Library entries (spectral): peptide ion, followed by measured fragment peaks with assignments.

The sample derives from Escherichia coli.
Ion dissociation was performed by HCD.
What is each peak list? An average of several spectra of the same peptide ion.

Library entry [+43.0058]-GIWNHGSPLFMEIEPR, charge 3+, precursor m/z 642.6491
272.174 (1.00) y2
774.387 (0.75) y6
795.358 (0.65) b7
1005.497 (0.61) b9
514.303 (0.60) y4
921.456 (0.51) y7
707.377 (0.38)
777.347 (0.28) b7-H2O
183.151 (0.25) int PL-CO
1152.567 (0.23) b10
820.463 (0.21)
620.345 (0.21)
255.147 (0.20) y2-NH3
211.146 (0.20) int PL
186.125 (0.19) a2
401.217 (0.17) y3
175.120 (0.17) y1
251.124 (0.17) int FM-CO
625.331 (0.16) y5-H2O
727.366 (0.14)
203.120 (0.13)
261.092 (0.13) int ME
159.093 (0.13) immonium W
977.502 (0.13) a9
214.120 (0.12) b2
709.352 (0.11)
651.304 (0.11) b5
708.333 (0.11) b6
133.062 (0.10)
990.568 (0.10)
919.529 (0.09)
282.184 (0.09)
962.491 (0.08)
136.077 (0.08)
229.156 (0.08)
389.177 (0.08) b7-H2O++
752.351 (0.08)
1008.542 (0.07)
244.131 (0.07)
1200.710 (0.07)
1124.570 (0.07) a10
563.324 (0.07)
233.097 (0.07) int ME-CO
397.211 (0.07)
230.115 (0.06)
197.130 (0.06)
279.118 (0.06) int FM
582.244 (0.06)
185.166 (0.06)
614.281 (0.06)
215.141 (0.06) int EI-CO
1034.538 (0.06) y8
767.364 (0.06) a7
143.119 (0.06)
596.269 (0.06)
398.181 (0.05) b7++
988.472 (0.05) b9-NH3
171.114 (0.05)
200.141 (0.05)
365.221 (0.05)
1131.591 (0.05) y9
201.124 (0.05)
496.280 (0.05)
284.126 (0.05)
381.251 (0.04)
201.088 (0.04)
1109.558 (0.04)
383.204 (0.04) y3-H2O
301.119 (0.04)
246.146 (0.04)
217.135 (0.04)
446.708 (0.04) b8++
408.160 (0.04) int FME
414.201 (0.04)
623.306 (0.04) a5
437.703 (0.04) b8-H2O++
937.499 (0.04)
1107.589 (0.04)
358.214 (0.04) int PLF
412.712 (0.04)
807.423 (0.04)
282.121 (0.04) int HGS
468.210 (0.04)
472.221 (0.04)
387.696 (0.04) y6++
243.135 (0.04) int EI
825.434 (0.04)
227.104 (0.04) int EP
492.258 (0.03)
155.082 (0.03)
384.187 (0.03) y3-NH3
169.098 (0.03)
366.179 (0.03)
158.094 (0.03) y1-NH3
1412.651 (0.03) b12
147.114 (0.03)
934.490 (0.03)
173.093 (0.03)
738.365 (0.03)
226.120 (0.03)
Posterior probability: 99%

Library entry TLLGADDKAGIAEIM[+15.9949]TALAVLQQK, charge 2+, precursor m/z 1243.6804
187.145 (1.00) a2
215.140 (0.88) b2
516.318 (0.37) y4
686.430 (0.36) y6
386.205 (0.30) y3-NH3
615.390 (0.26) y5
926.505 (0.26)
120.082 (0.25)
1256.658 (0.25) b13 isotope
799.518 (0.25) y7
385.219 (0.25) y3-H2O
129.103 (0.23) y1-H2O
628.835 (0.23) b13++ isotope
972.597 (0.22) y9 isotope
971.596 (0.21) y9
403.233 (0.20) y3
583.329 (0.19)
628.334 (0.19) b13++
275.173 (0.18) y2
245.113 (0.17)
871.561 (0.17) y8 isotope
870.547 (0.17) y8
1103.640 (0.16)
1255.656 (0.16) b13
147.114 (0.16) y1
258.146 (0.16) y2-NH3
1042.531 (0.15)
929.446 (0.13)
344.183 (0.13)
685.368 (0.13)
257.163 (0.13) y2-H2O
328.226 (0.12) b3
203.086 (0.12)
928.440 (0.12)
316.172 (0.11)
1102.633 (0.11)
201.088 (0.10) int AE
801.540 (0.10)
456.286 (0.09) b5
792.919 (0.09)
1056.583 (0.09) b11 isotope
828.438 (0.09)
257.127 (0.09) int QQ
197.130 (0.09) b2-H2O
130.087 (0.09) y1-NH3
169.135 (0.09)
521.769 (0.08)
1127.619 (0.08) y22-H2O++
328.171 (0.08)
792.416 (0.08)
827.435 (0.08)
227.104 (0.07)
215.089 (0.07)
943.498 (0.07) b10 isotope
173.093 (0.07) int TA
143.119 (0.07)
199.182 (0.07)
1055.580 (0.07) b11
913.482 (0.07)
1369.741 (0.07)
729.365 (0.07)
521.268 (0.07)
942.499 (0.07) b10
564.316 (0.07)
438.276 (0.06) b5-H2O
217.137 (0.06)
286.177 (0.06) int TAL
1126.616 (0.06) b12
707.414 (0.06)
684.871 (0.06) b14++
230.116 (0.06)
885.478 (0.06) b9
842.451 (0.06)
243.136 (0.06) int EI
1155.618 (0.06)
912.482 (0.06)
240.136 (0.05)
814.443 (0.05) b8
571.317 (0.05) b6
725.424 (0.05)
370.212 (0.05) int LQQ
927.497 (0.05) b19-H2O++
357.219 (0.05) int TALA
244.132 (0.05) int DK
226.120 (0.05)
368.194 (0.05)
1014.515 (0.05)
570.318 (0.05)
286.123 (0.05)
157.135 (0.05)
499.291 (0.05) y4-NH3
296.199 (0.05)
239.116 (0.05)
800.385 (0.05)
1417.833 (0.05)
342.184 (0.05)
1416.834 (0.05)
233.097 (0.05)
672.341 (0.05)
1013.531 (0.05)
Posterior probability: 99%

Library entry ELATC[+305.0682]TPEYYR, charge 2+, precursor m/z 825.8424
727.341 (1.00) y5
436.231 (0.59)
215.139 (0.49) a2
828.390 (0.47) y6
229.155 (0.37)
243.134 (0.28) b2
779.320 (0.22)
266.125 (0.20)
314.171 (0.20) b3
175.119 (0.19) y1
1107.424 (0.18)
231.044 (0.18)
1236.470 (0.16) y7
501.246 (0.15) y3
1337.515 (0.15) y8
1208.468 (0.15)
397.209 (0.14) b4-H2O
1408.553 (0.14) y9
296.161 (0.12) b3-H2O
299.172 (0.12)
197.129 (0.12)
338.182 (0.11) y2
1279.511 (0.10)
173.092 (0.10) int AT
604.741 (0.10)
226.119 (0.09)
225.124 (0.09) b2-H2O
667.263 (0.08)
268.165 (0.08)
788.329 (0.08)
200.103 (0.07)
211.021 (0.06)
554.217 (0.06)
145.097 (0.06) int AT-CO
129.103 (0.06)
244.133 (0.06) b2 isotope
963.370 (0.06)
631.262 (0.06)
1345.615 (0.05)
265.031 (0.05)
379.199 (0.05)
631.746 (0.05)
1327.601 (0.05)
500.249 (0.05)
640.257 (0.05)
784.363 (0.05)
381.091 (0.05)
879.398 (0.05)
1135.457 (0.05)
817.361 (0.05)
630.289 (0.04) y4
199.072 (0.04)
130.050 (0.04)
155.082 (0.04) int AT-H2O
272.126 (0.04)
217.119 (0.04)
1064.429 (0.04)
177.033 (0.04)
369.215 (0.04)
340.065 (0.03)
415.220 (0.03) b4
807.831 (0.03)
1390.551 (0.03) y9-H2O
181.061 (0.03)
235.021 (0.03)
186.124 (0.03)
695.775 (0.03) y9-H2O++
364.176 (0.03) y5++
1088.563 (0.03)
129.066 (0.03)
492.221 (0.03)
288.066 (0.03)
396.227 (0.03)
405.695 (0.03) y6-H2O++
897.411 (0.03)
752.821 (0.02)
256.094 (0.02)
387.160 (0.02)
171.077 (0.02)
440.208 (0.02)
141.066 (0.02)
185.129 (0.02) int LA
435.102 (0.02)
346.054 (0.02)
211.143 (0.02)
306.059 (0.02)
Posterior probability: 99%

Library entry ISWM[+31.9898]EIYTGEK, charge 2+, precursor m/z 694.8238
130.066 (1.00)
159.092 (0.43) immonium W
261.124 (0.38)
102.092 (0.32)
201.124 (0.26) b2
244.130 (0.21)
233.129 (0.21)
173.129 (0.20) a2
229.155 (0.16)
434.225 (0.16) y4
377.189 (0.15)
120.081 (0.14)
136.076 (0.14) immonium Y
1026.464 (0.13)
104.053 (0.13) immonium M
839.420 (0.12) y7
116.071 (0.12)
110.072 (0.12)
218.152 (0.11)
170.060 (0.10)
217.138 (0.10)
129.103 (0.10) y1-H2O
226.118 (0.10)
417.200 (0.10) y4-NH3
211.144 (0.10)
183.150 (0.09)
376.188 (0.09)
369.193 (0.09) b3-H2O
230.114 (0.08)
203.122 (0.08)
597.290 (0.08) y5
205.097 (0.08)
908.436 (0.08)
147.113 (0.08) y1
215.139 (0.07)
917.799 (0.07)
333.178 (0.07) y3
197.128 (0.06)
243.134 (0.06)
1165.579 (0.06)
155.082 (0.06)
970.456 (0.06)
130.086 (0.06) y1-NH3
987.498 (0.06)
147.076 (0.06)
337.223 (0.06)
326.209 (0.06)
186.124 (0.06)
401.207 (0.06)
895.426 (0.06)
101.072 (0.06)
155.118 (0.05)
527.286 (0.05)
1002.452 (0.05) y8
212.104 (0.05)
428.215 (0.05)
710.372 (0.05) y6
442.192 (0.05)
1124.538 (0.05)
1166.559 (0.05)
169.134 (0.05)
323.171 (0.05)
102.056 (0.05) immonium E
882.450 (0.05)
205.119 (0.05)
115.087 (0.04)
284.125 (0.04)
365.219 (0.04)
1211.551 (0.04)
345.224 (0.04)
195.113 (0.04)
314.171 (0.04)
216.051 (0.04)
274.119 (0.04)
296.198 (0.04)
388.182 (0.04)
279.135 (0.04)
217.082 (0.04)
203.103 (0.03)
893.424 (0.03)
199.087 (0.03)
613.282 (0.03)
175.119 (0.03)
475.220 (0.03)
551.304 (0.03)
1275.565 (0.03) y10
530.286 (0.03)
934.466 (0.03)
143.118 (0.03)
159.114 (0.03)
278.153 (0.03)
261.095 (0.03)
212.142 (0.03)
302.588 (0.03)
363.172 (0.03)
367.233 (0.03)
726.369 (0.03)
881.452 (0.03)
246.123 (0.03)
251.150 (0.03)
Posterior probability: 90%
Other possibilities: ISW[+31.9898]MEIYTGEK 5%

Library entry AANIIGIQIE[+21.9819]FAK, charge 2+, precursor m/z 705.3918
257.125 (1.00) b3
927.495 (0.87) y8
1040.579 (0.80) y9
120.081 (0.79) immonium F
147.114 (0.71) y1
129.103 (0.59) y1-H2O
136.076 (0.45)
342.216 (0.42) a4
130.087 (0.42) y1-NH3
1045.567 (0.42) b10
370.209 (0.38) b4
230.115 (0.38)
365.221 (0.35) y3
215.140 (0.34)
201.124 (0.33) y2-NH3
218.152 (0.33) y2
200.141 (0.32) y2-H2O
110.072 (0.29)
229.156 (0.29)
217.136 (0.28)
244.131 (0.28)
143.082 (0.28) b2
523.286 (0.28) b6-NH3
115.087 (0.26) a2
183.150 (0.25)
157.134 (0.22)
185.166 (0.22)
175.120 (0.21)
228.136 (0.20) int NI
104.054 (0.19)
185.129 (0.19)
211.146 (0.19)
102.056 (0.19)
696.886 (0.19) precursor-NH3++
1192.641 (0.19) b11
226.120 (0.19)
634.357 (0.18) y11++
235.145 (0.18)
1263.677 (0.18) b12
696.385 (0.18) precursor-H2O++
229.119 (0.17)
197.130 (0.17)
799.399 (0.16)
116.071 (0.16)
1235.684 (0.16) a12
284.125 (0.16)
101.072 (0.16) immonium Q
444.764 (0.16)
1267.712 (0.16) y11
173.130 (0.15)
243.135 (0.15)
263.140 (0.15)
1153.666 (0.15) y10
213.161 (0.15)
186.125 (0.13)
183.114 (0.12)
187.108 (0.12)
155.082 (0.12)
199.182 (0.12)
757.394 (0.12) y6
325.189 (0.12)
186.088 (0.12) int AN
337.226 (0.12)
538.265 (0.12)
169.135 (0.12)
912.487 (0.12)
169.098 (0.11)
143.119 (0.11)
902.471 (0.11)
147.078 (0.11)
213.088 (0.10)
677.322 (0.10)
1281.696 (0.10)
212.104 (0.09)
925.502 (0.08)
562.277 (0.08)
171.150 (0.08)
871.475 (0.07)
Posterior probability: 99%